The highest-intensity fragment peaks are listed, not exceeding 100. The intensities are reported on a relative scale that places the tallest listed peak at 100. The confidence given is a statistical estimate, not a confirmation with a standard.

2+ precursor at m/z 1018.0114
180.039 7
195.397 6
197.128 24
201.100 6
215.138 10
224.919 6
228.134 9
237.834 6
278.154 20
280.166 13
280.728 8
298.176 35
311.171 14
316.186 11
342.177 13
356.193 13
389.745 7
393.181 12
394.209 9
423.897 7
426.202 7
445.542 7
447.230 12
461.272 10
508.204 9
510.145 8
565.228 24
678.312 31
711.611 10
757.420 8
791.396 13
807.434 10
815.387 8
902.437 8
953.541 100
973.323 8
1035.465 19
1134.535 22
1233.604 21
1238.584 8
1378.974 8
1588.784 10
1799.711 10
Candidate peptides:
- ITTMLNQVVDEILGDDMK | 99%
Elemental formula: C86H147N21O31S2; Error: +3.4 ppm; Intensity explained: 52%; From protein: Thioredoxin reductase (trxB, Q8KE48); Location: 197-214; Species: Chlorobaculum tepidum; Neutral mass: 2034.008 Da
Explained peaks:
- b2-H2O, 197.128
- b2, 215.138
- int. LN, 228.134
- y2, 278.154
- b3-H2O, 298.176
- b3, 316.186
- int. NQV, 342.177
- int. LNQ, 356.193
- y3, 393.181
- b4, 447.230
- y4, 508.204
- y5, 565.228
- y6, 678.312
- y7, 791.396
- y8-H2O, 902.437
- y9, 1035.465
- y10, 1134.535
- y11, 1233.604
- y14, 1588.784

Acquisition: The sample was taken from Chlorobaculum tepidum TLS. The sample: material: whole cell lysate; time: 20 hours post incubation. Enzyme: trypsin. These are HCD spectra.